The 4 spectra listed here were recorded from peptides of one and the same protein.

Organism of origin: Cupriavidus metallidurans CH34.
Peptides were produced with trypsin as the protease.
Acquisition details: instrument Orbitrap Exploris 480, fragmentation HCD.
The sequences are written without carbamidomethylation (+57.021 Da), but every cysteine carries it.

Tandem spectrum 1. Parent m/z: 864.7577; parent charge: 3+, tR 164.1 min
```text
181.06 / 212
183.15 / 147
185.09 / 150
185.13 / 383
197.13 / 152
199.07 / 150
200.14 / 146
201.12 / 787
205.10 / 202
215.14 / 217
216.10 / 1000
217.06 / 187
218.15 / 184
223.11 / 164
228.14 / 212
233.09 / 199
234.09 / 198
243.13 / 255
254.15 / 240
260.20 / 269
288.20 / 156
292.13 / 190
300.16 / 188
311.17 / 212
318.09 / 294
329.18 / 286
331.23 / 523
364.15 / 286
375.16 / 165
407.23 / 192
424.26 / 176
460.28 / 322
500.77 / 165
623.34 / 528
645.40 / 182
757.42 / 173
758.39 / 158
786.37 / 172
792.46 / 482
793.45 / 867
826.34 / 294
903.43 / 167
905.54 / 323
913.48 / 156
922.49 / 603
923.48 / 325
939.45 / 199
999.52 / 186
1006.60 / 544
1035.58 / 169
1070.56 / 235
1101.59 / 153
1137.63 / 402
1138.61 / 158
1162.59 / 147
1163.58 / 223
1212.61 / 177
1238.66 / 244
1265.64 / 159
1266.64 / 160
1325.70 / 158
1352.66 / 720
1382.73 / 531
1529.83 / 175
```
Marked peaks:
mz,ion
260.20,y2
331.23,y3
460.28,y4
623.34,y5
793.45,y7
922.49,y8
1035.58,y9
1265.64,y11
1352.66,y12
216.10,b2
329.18,b3
826.34,b7
199.07,b2-NH3
311.17,b3-H2O
300.16,internal LEG
318.09,internal SDD
364.15,internal YEA
Candidate sequences:
1. SQLSSCYLTTVSDDLEGIYEALK 90%

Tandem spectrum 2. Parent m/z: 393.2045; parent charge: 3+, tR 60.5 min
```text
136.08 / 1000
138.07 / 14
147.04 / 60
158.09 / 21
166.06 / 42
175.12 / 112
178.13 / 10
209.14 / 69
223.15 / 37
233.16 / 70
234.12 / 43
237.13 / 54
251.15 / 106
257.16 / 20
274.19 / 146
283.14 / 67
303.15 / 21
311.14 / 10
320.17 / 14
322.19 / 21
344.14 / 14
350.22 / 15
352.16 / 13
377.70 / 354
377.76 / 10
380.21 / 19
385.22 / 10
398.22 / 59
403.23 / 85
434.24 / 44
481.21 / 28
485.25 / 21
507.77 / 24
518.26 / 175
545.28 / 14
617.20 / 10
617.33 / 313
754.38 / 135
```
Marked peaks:
mz,ion
175.12,y1
274.19,y2
403.23,y3
518.26,y4
617.33,y5
754.38,y6
377.70,y6²⁺
434.24,y7²⁺
507.77,y8²⁺
311.14,b2
158.09,y1-NH3
257.16,y2-NH3
385.22,y3-H2O
283.14,a2
209.14,internal HV-CO
223.15,internal LH-CO
237.13,internal HV
251.15,internal LH
344.14,internal VDE
350.22,internal LHV
352.16,internal HVD
398.22,internal FLH
481.21,internal HVDE
136.08,imm(Y)
Candidate sequences:
1. YFLHVDEVR 99%

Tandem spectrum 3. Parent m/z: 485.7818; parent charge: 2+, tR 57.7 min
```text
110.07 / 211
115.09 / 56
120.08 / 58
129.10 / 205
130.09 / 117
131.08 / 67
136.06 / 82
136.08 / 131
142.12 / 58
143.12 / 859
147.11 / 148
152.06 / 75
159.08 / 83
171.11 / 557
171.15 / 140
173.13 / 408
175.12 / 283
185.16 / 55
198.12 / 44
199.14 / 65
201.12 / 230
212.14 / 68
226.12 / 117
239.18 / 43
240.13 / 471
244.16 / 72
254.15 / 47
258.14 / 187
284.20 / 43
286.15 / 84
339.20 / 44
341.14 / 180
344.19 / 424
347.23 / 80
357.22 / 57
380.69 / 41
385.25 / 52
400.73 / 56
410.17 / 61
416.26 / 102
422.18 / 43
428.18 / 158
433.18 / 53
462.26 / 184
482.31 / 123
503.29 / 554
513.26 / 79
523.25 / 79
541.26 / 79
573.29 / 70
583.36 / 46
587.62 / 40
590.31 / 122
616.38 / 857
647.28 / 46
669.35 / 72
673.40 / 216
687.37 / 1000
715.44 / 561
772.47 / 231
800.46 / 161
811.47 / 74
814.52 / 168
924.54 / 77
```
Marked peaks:
mz,ion
147.11,y1
347.23,y3
462.26,y4
590.31,y5
687.37,y6
344.19,y6²⁺
800.46,y7
400.73,y7²⁺
171.11,b2
284.20,b3
129.10,y1-H2O
130.09,y1-NH3
573.29,y5-NH3
669.35,y6-H2O
143.12,a2
339.20,internal LPQ
341.14,internal PQD
428.18,internal PQDS
541.26,internal PQDSL
Candidate sequences:
1. GILPQDSLK 99%

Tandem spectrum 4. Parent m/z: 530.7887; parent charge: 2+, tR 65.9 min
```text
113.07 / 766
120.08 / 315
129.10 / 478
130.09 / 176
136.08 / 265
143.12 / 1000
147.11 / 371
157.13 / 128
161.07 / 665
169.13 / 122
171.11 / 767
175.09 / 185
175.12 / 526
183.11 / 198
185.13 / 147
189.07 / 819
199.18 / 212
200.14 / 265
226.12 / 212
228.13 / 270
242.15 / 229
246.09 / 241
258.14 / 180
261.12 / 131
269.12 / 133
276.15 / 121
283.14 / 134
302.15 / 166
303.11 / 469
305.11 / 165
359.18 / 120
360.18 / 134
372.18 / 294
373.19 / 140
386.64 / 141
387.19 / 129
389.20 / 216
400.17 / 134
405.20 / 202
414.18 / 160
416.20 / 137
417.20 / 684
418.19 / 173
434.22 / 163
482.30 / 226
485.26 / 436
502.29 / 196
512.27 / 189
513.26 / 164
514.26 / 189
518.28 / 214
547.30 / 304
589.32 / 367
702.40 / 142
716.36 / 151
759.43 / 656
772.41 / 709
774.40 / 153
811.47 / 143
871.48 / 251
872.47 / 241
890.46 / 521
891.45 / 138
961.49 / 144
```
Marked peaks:
mz,ion
147.11,y1
276.15,y2
405.20,y3
518.28,y4
589.32,y5
702.40,y6
759.43,y7
890.46,y8
961.49,y9
171.11,b2
302.15,b3
359.18,b4
129.10,y1-H2O
130.09,y1-NH3
258.14,y2-H2O
387.19,y3-H2O
143.12,a2
242.15,internal GLA
372.18,internal LEE
373.19,internal AMGL
Candidate sequences:
1. VAMGLALEEK 99%

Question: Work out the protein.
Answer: Ribonucleoside-diphosphate reductase (nrdA, Q1LIR6).

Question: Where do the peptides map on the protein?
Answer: YFLHVDEVR (310-318), VAMGLALEEK (329-338), SQLSSCYLTTVSDDLEGIYEALK (371-393), GILPQDSLK (729-737).

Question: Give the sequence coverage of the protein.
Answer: 51 of 979 residues, which is 5%.